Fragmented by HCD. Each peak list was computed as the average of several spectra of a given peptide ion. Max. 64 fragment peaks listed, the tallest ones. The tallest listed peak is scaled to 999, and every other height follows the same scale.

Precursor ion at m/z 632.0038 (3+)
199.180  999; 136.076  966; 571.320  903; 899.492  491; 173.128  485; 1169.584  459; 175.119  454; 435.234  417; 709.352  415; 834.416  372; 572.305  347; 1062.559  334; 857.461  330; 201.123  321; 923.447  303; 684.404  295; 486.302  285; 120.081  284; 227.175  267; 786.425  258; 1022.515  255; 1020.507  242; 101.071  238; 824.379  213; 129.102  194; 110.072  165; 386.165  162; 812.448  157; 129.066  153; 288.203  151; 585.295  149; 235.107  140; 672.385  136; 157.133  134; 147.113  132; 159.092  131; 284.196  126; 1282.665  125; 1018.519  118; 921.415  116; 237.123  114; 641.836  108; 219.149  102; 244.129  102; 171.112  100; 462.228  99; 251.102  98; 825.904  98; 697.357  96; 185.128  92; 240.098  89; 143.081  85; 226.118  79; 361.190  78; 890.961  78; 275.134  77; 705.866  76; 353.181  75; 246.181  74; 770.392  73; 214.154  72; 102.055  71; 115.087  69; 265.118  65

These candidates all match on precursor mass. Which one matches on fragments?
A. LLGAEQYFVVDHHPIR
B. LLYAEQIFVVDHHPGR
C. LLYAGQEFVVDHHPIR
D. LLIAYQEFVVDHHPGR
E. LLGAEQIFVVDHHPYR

LLGAEQIFVVDHHPYR, option E. The number of matched b and y ions is 10 for A, 4 for B, 5 for C, 4 for D and 17 for E.

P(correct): 99%
Peak identities: y1 at 175.119 | y3 at 435.234 | y5 at 709.352 | y6 at 824.379 | y7 at 923.447 | y7++ at 462.228 | y8 at 1022.515 | y9 at 1169.584 | y9++ at 585.295 | y10 at 1282.665 | y10++ at 641.836 | y11++ at 705.866 | y12++ at 770.392 | y14++ at 834.416 | y15++ at 890.961 | b2 at 227.175 | b3 at 284.196 | y11-NH3++ at 697.357 | y14-NH3++ at 825.904 | a2 at 199.180 | int. GA at 129.066 | int. LG at 171.112 | int. GAEQ at 386.165 | imm(Q) at 101.071 | imm(E) at 102.055 | imm(H) at 110.072 | imm(F) at 120.081 | imm(Y) at 136.076